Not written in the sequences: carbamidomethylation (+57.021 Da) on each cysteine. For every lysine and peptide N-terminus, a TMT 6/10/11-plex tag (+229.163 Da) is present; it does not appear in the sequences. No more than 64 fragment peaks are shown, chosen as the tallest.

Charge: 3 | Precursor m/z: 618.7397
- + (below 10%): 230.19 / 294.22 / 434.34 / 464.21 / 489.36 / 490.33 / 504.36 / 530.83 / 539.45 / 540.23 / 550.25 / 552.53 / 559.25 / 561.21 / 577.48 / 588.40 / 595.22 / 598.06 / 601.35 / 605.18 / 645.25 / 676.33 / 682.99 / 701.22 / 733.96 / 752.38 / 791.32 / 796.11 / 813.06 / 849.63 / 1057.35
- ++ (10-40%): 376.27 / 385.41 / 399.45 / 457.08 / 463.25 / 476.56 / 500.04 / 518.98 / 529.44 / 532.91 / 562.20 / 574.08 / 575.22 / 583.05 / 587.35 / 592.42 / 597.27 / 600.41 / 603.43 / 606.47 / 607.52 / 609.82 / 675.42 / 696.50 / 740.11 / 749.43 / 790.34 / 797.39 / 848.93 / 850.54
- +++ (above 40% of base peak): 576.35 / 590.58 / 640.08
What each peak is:
* 376.27 = y1 +K
* 463.25 = y2 +S
* 576.35 = y3 +L
* 675.42 = y4 +V
* 790.34 = y5 +D
* 529.44 = y8 2+ +PGI
* 587.35 = b1 +K
* 294.22 = b1 2+
* 797.39 = b3 +PI
* 399.45 = b3 2+
* 476.56 = b5 2+ +PG
* 532.91 = b6 2+ +I
* 590.58 = b7 2+ +D
* 640.08 = b8 2+ +V
* 696.50 = b9 2+ +L
* 740.11 = b10 2+ +S
* 464.21 = y2 isotope
* 577.48 = y3 isotope
* 588.40 = b1 isotope
* 676.33 = y4 isotope
* 791.32 = y5 isotope
Candidates, best first:
  KPIPGIDVLSK	99%
Monoisotopic mass: 1853.1959 Da | Precursor error: +0.8 ppm | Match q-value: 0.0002 | Stretches of unproven order: P2-I3, P4-G5

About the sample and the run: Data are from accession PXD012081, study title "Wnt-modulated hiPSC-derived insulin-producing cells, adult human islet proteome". The sample was sourced from Homo sapiens. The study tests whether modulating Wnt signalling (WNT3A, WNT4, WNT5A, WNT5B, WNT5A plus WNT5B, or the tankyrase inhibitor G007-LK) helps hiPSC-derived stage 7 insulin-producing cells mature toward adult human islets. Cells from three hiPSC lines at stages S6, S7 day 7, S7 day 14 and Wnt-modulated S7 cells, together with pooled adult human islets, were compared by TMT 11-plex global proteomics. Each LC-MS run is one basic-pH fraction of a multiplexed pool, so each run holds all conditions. Experimental condition: run type: fraction series; material: hiPSC-derived pancreatic endocrine cells and adult pancreatic islets (mixed in TMT pool); extract: basic pH reversed-phase peptide fraction. Cleaved with trypsin. Note that the data were acquired on Orbitrap Fusion with CID fragmentation. Fragment m/z values are accurate only to about 0.5.